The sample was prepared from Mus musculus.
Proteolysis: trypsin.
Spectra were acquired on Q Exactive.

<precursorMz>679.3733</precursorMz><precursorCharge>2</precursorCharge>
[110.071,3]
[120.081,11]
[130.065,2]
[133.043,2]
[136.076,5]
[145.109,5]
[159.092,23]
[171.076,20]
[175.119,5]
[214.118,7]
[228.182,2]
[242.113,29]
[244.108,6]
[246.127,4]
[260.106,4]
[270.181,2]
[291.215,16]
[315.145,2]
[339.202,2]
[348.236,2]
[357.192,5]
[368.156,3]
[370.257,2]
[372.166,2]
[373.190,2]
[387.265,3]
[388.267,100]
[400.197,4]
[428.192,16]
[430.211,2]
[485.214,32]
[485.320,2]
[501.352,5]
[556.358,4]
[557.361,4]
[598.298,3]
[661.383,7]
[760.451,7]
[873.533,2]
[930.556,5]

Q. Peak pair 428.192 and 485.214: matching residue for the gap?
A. The observed gap, 57.022, agrees with the residue mass of glycine (G), 57.021.

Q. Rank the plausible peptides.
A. [+42.0106]-AGAWGLVC[+57.0215]IPK[+144.1021] (confident, 99%)

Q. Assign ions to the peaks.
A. 133.043 [imm. C(cam)], 145.109 [cleaved tag], 159.092 [imm. W], 171.076 [b2], 214.118 [a3], 242.113 [b3], 244.108 [WG internal], 260.106 [VC[+57.0215] internal], 270.181 [GLV internal], 291.215 [y1], 315.145 [GAW internal], 357.192 [WGL internal], 370.257 [y2-H2O], 372.166 [GAWG internal], 373.190 [LVC[+57.0215] internal], 388.267 [y2], 400.197 [a4], 428.192 [b4], 430.211 [GLVC[+57.0215] internal], 485.214 [b5], 501.352 [y3], 598.298 [b6], 661.383 [y4], 760.451 [y5], 873.533 [y6], 930.556 [y7]

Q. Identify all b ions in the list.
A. b2, b3, b4, b5 and b6.

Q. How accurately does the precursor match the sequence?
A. By calculation the m/z is 679.3746, which means an error of -1.9 ppm.